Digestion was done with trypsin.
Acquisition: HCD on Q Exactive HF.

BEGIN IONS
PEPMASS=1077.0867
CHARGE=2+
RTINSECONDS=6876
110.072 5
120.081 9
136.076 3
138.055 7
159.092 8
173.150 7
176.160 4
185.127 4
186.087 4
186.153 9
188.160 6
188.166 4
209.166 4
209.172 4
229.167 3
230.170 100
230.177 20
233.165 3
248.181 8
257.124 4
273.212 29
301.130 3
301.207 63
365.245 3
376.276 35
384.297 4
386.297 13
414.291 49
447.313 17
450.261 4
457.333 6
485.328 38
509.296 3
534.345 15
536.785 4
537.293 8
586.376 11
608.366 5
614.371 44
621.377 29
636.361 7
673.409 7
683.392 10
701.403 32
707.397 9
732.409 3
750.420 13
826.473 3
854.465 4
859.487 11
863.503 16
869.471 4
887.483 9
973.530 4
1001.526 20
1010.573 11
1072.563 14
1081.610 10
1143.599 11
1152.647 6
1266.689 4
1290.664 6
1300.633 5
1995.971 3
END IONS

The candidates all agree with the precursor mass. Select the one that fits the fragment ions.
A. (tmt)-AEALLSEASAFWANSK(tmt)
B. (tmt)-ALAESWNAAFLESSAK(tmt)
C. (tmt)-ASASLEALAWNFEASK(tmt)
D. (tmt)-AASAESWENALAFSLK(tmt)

B, namely (tmt)-ALAESWNAAFLESSAK(tmt).

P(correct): 99%
Peaks accounted for: 120.08 is imm(F), 159.09 is imm(W), 185.13 is int(LA), 186.09 is int(NA), 230.17 is intact tag, 257.12 is int(NAA), 273.21 is a1, 301.13 is int(WN), 301.21 is b1, 376.28 is y1, 386.30 is a2, 414.29 is b2, 447.31 is y2, 457.33 is a3, 485.33 is b3, 534.35 is y3, 586.38 is a4, 614.37 is b4, 621.38 is y4, 673.41 is a5, 683.39 is b5-18, 701.40 is b5, 732.41 is y5-18, 750.42 is y5, 859.49 is a6, 863.50 is y6, 869.47 is b6-18, 887.48 is b6, 973.53 is a7, 1001.53 is b7, 1010.57 is y7, 1072.56 is b8, 1081.61 is y8, 1143.60 is b9, 1152.65 is y9, 1266.69 is y10, 1290.66 is b10